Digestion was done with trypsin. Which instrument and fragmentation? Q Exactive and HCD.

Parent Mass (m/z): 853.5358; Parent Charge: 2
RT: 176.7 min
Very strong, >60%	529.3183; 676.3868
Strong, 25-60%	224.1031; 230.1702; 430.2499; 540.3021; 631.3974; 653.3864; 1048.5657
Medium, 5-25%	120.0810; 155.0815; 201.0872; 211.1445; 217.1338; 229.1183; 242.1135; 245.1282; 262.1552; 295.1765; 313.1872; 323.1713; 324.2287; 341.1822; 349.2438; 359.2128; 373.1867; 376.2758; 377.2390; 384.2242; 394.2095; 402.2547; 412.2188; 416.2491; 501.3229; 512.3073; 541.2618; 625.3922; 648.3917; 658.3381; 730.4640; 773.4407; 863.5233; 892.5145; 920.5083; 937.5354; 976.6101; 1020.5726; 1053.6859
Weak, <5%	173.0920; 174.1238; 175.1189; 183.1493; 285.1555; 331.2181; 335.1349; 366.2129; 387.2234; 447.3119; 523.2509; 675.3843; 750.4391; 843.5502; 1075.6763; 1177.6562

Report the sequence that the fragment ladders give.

The precursor has m/z 853.5358 and charge 2+, which gives a neutral mass of 1705.057 Da.

Stepping through the y ions from the C-terminus, beginning from water plus a proton (19.018):
y1 376.2758: +357.2580 = K(+229.16)
y2 447.3119: +71.0361 = A
y4 631.3974: +184.0855 = perhaps P + S (order unknown)
y5 730.4640: +99.0666 = V
y6 843.5502: +113.0862 = L/I
y8 1053.6859: +210.1357 = perhaps L/I + P (order unknown)
MH+ minus the last y ion: 652.38 = a stretch that the mass alone does not identify

Start at 1.007 (a proton) and follow the b series from the N-terminus:
b1 377.2390: +376.2317 = F with the terminal +229.16
b2 540.3021: +163.0631 = Y
b3 653.3864: +113.0843 = L/I
b4 750.4391: +97.0527 = P
b5 863.5233: +113.0842 = L/I
b6 976.6101: +113.0868 = L/I
b7 1075.6763: +99.0662 = V

Combined: [+229.1629]-FYLPLLV{184.0855}AK[+229.1629]. These steps give only the mass of each gap. Each L may be isoleucine.

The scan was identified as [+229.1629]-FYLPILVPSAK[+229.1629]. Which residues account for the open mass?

PS weighs 184.085, for the gap of 184.0855.
Peptide mass: 1705.058 Da (calculated).

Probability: 99%
Fragment annotation:
120.0810: immonium F
230.1702: tag ion
324.2287: LPI internal
349.2438: a1
376.2758: y1
377.2390: b1
447.3119: y2
512.3073: a2
540.3021: b2
625.3922: a3
631.3974: y4
653.3864: b3
730.4640: y5
750.4391: b4
843.5502: y6
863.5233: b5
976.6101: b6
1053.6859: y8
1075.6763: b7